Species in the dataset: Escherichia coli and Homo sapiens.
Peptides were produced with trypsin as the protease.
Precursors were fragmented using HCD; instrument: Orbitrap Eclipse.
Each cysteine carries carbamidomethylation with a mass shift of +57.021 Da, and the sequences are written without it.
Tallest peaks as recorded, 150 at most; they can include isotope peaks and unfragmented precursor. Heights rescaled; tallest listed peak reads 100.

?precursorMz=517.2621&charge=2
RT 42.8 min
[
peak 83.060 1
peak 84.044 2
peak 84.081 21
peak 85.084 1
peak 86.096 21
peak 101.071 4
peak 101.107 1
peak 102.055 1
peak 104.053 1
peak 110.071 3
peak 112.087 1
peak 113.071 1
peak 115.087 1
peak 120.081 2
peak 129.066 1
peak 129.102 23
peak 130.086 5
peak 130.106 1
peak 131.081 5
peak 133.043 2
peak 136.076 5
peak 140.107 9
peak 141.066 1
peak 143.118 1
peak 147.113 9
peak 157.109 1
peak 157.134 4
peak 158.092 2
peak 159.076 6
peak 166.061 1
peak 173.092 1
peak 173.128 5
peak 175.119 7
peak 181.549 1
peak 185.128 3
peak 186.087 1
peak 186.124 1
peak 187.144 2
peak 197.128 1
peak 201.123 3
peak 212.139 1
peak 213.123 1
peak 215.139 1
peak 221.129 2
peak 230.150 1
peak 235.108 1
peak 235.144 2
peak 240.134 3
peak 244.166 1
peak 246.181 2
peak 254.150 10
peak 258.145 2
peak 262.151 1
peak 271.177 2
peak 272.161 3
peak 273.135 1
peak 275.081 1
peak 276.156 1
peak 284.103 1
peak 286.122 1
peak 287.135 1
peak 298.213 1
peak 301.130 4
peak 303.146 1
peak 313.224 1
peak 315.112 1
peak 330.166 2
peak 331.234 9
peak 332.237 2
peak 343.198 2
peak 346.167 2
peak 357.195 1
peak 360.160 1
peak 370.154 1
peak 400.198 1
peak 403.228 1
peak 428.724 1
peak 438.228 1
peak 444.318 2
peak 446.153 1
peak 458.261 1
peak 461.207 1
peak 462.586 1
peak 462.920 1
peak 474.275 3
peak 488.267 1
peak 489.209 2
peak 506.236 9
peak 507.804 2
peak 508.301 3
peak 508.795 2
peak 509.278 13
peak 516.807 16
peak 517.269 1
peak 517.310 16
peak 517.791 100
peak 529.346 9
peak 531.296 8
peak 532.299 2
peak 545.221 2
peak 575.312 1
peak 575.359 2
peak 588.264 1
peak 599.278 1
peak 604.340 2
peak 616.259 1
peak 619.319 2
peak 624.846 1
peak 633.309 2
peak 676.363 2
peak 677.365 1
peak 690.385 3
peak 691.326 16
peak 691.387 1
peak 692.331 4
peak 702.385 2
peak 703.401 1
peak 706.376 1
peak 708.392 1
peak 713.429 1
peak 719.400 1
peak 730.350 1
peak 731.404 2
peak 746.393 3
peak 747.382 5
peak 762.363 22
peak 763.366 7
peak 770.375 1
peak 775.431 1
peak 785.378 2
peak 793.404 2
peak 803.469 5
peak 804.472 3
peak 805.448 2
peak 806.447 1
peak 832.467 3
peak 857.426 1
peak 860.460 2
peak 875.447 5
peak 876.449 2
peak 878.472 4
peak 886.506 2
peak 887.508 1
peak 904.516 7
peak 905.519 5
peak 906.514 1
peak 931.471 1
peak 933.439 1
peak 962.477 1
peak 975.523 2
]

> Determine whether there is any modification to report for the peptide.
Modifications to report: none.

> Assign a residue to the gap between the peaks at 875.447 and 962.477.
Observed difference: 87.030. Matching residue: serine (S). Residue mass: 87.032.

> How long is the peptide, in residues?
Residue count: 10.

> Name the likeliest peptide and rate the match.
ASLACGPMVK, secure

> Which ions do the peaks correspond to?
84.08 → imm. K-NH3
85.08 → imm. K-NH3 13C
86.10 → imm. L/I
101.11 → imm. K
104.05 → imm. M
129.10 → y1-H2O
130.09 → y1-NH3
130.11 → y1-H2O 13C
131.08 → a2
133.04 → imm. C(cam)
141.07 → b2-H2O
147.11 → y1
159.08 → b2
244.17 → a3
246.18 → y2
254.15 → b3-H2O
272.16 → b3
286.12 → int GPM
315.11 → int CGP
343.20 → b4
346.17 → y6^2
438.23 → y8^2
446.15 → int CGPM
474.28 → y4
531.30 → y5
532.30 → y5 13C
691.33 → y6
692.33 → y6 13C
762.36 → y7
763.37 → y7 13C
875.45 → y8
876.45 → y8 13C
962.48 → y9
Another precursor seems to contribute: RFSDIQIR (2+, m/z 517.79): y1 175.12, b4 506.24, y4 529.35, b5 619.32, y6 731.40, b6 747.38, b7 860.46, y7 878.47